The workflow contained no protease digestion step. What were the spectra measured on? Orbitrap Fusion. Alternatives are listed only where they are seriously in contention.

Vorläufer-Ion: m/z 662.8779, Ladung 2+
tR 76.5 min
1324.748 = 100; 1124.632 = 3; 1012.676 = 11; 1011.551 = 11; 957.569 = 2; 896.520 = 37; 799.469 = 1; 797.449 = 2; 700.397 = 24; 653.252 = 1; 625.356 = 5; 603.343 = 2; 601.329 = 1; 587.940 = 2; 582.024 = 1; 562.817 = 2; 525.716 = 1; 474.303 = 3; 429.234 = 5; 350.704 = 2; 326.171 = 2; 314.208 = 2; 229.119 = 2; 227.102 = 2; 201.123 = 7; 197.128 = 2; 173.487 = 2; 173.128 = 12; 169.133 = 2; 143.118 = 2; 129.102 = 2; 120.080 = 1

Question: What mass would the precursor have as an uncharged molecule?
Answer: From (m/z − 1.00728) × 2 we get 1323.741 Da.

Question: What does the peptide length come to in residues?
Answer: Residues: 12.

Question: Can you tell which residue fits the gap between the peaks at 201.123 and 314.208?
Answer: Gap 113.085: leucine or isoleucine (L/I), residue mass 113.084.

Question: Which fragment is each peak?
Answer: 474.303 y4, 603.343 y5, 700.397 y6, 350.704 y6++, 799.469 y7, 896.520 y8, 1011.551 y9, 1124.632 y10, 562.817 y10++, 201.123 b2, 314.208 b3, 429.234 b4, 625.356 b6, 173.128 a2, 1324.748 precursor, 169.133 int(PV-CO), 197.128 int(PV), 227.102 int(PE), 229.119 int(LD), 326.171 int(LDP)

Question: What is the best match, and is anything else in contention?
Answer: SLLDPVPEVRTV (99%)